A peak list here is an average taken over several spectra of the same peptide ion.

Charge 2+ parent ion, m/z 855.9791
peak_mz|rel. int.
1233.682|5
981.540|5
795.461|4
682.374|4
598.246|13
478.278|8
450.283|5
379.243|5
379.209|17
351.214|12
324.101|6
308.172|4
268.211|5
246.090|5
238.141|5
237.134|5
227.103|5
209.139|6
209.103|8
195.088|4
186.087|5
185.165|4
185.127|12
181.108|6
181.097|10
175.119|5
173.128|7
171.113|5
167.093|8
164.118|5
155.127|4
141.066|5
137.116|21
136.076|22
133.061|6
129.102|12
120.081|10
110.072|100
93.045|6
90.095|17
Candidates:
1) VAAHVWSADEK[+8.0142]LQLK[+8.0142] (90%)
Mods: a heavy SILAC label on K11 and a heavy SILAC label on K15; From protein: Aldose 1-epimerase (galM, P0A9C3); Residues the ladder does not order: V1-A2, A3-H4, W6-Q13
Matched peaks: {"110.072": "immonium H", "137.116": "y1-H2O", "379.209": "b4", "351.214": "a4", "478.278": "b5", "379.243": "y3-NH3", "450.283": "a5", "171.113": "b2", "268.211": "y2", "1233.682": "y10", "155.127": "y1", "308.172": "internal-AHV"}

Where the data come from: Taxonomy: Escherichia coli. Fragmentation was done with HCD.